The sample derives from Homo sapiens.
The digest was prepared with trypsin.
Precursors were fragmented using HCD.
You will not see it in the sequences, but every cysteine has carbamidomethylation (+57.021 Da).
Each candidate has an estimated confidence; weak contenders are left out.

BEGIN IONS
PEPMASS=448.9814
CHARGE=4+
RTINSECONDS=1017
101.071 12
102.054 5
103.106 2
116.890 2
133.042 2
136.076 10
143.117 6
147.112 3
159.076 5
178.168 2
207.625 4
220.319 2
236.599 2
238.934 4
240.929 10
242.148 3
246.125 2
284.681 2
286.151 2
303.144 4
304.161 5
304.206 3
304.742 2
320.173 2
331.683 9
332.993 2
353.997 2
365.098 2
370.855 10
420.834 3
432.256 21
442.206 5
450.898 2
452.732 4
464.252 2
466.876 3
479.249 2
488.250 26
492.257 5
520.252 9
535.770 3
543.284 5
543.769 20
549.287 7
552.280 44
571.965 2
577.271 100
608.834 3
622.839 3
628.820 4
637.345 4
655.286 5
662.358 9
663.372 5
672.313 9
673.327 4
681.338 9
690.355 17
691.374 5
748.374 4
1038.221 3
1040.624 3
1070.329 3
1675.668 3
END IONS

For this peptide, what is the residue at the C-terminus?
It is lysine (K).

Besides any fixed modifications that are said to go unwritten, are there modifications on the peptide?
None.

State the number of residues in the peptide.
The peptide is 16 residues long.

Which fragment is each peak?
147.112 → y1
432.256 → y3
452.732 → y8(2+)
488.250 → y9(2+)
552.280 → y10(2+)
320.173 → b2
520.252 → b4
577.271 → b5
690.355 → b6
681.338 → b13(2+)
207.625 → y3-H2O(2+)
479.249 → y9-H2O(2+)
543.284 → y10-H2O(2+)
543.769 → y10-NH3(2+)
628.820 → y12-NH3(2+)
303.144 → b2-NH3
673.327 → b6-NH3
492.257 → a4
662.358 → a6
242.148 → int. IQ
286.151 → int. RE
101.071 → immonium Q
102.054 → immonium E
136.076 → immonium Y

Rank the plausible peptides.
YREAGIQARSGGDERK
Confidence: very high, 99%

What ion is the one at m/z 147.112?
The ion y1 accounts for m/z 147.112: the last residue (K), charge 1+.